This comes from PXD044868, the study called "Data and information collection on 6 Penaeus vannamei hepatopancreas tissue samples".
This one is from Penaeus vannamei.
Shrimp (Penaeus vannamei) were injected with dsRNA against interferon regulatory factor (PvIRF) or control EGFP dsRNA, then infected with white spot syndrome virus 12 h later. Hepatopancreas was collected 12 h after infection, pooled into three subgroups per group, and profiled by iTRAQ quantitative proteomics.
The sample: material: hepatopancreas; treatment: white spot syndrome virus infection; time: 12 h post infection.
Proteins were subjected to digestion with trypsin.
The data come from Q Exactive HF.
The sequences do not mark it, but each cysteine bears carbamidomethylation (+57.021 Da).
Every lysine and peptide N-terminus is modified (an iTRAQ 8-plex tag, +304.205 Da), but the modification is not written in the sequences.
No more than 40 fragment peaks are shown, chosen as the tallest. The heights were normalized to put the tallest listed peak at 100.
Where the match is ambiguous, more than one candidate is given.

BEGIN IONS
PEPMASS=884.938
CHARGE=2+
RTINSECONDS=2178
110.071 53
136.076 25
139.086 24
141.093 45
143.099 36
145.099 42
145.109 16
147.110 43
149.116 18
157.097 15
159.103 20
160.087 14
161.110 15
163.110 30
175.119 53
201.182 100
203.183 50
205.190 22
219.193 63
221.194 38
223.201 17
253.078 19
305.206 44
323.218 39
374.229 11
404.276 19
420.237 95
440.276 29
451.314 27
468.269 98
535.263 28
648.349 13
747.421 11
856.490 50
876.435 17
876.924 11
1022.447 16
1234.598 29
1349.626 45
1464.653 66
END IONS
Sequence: N[Deamidated]DLVCCGVLSGNR
Certainty: 65%
Could also be: none in contention
Annotation:
- y1, 175.119
- b1, 420.237
- b2, 535.263
- b3, 648.349
- b4, 747.421
- y9, 1022.447
- y11, 1234.598
- y12, 1349.626